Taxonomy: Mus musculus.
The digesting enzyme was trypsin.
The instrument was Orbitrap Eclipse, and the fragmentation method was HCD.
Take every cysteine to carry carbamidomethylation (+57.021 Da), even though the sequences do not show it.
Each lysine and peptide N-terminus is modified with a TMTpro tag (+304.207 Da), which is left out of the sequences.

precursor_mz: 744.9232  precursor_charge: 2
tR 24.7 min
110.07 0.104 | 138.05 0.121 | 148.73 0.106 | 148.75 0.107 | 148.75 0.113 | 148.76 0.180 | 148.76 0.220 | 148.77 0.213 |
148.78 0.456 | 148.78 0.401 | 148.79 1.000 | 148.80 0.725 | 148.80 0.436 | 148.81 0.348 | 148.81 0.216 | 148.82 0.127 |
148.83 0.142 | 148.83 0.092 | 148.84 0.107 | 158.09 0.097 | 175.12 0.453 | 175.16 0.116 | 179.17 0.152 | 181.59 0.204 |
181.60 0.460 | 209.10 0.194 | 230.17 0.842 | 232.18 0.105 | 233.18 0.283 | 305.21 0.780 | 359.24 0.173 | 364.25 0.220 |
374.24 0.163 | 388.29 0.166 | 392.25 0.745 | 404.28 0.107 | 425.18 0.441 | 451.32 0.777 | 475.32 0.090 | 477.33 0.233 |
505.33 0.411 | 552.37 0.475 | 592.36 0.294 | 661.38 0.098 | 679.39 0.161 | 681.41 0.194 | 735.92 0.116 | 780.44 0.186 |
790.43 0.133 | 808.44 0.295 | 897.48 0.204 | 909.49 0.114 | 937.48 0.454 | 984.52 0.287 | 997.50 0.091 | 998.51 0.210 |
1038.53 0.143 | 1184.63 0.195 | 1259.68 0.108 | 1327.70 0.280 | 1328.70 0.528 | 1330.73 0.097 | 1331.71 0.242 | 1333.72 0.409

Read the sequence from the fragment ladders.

The precursor ion (m/z 744.9232, charge 2+) has a neutral mass of 1487.832 Da.

Start at 19.018 (water plus a proton) and follow the y series from the C-terminus:
y1 451.32: +432.30 = K(+304.21)
y2 552.37: +101.05 = T
y3 681.41: +129.04 = E
y5 897.48: +216.07 = maybe D + T, or E + S; order not shown
y6 984.52: +87.04 = S
Remainder from the last y ion to MH+: 504.32 = maybe L/I + S, or T + V, after taking off the terminal +304.21; order not shown

b ions read from the N-terminal end; the starting point is a proton (1.007):
b1 392.25: +391.24 = S with the terminal +304.21
b2 505.33: +113.08 = L/I
b3 592.36: +87.03 = S
b4 679.39: +87.03 = S
b5 808.44: +129.05 = E
b6 937.48: +129.04 = E
b7 1038.53: +101.05 = T
Taking water and the last b ion from MH+ leaves 432.30 = K(+304.21)

The matched peptide reads SLSSEETK and has a calculated mass of 1487.833 Da. Telling L from I takes more than these masses.

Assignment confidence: 99%
Fragment matches:
305.21: whole tag
451.32: y1
392.25: b1
552.37: y2
937.48: b6
505.33: b2
808.44: b5
592.36: b3
984.52: y6
477.33: a2
364.25: a1
897.48: y5
681.41: y3
780.44: a5
679.39: b4
1038.53: b7
790.43: b5-H2O
735.92: precursor-H2O 2+
909.49: a6
661.38: b4-H2O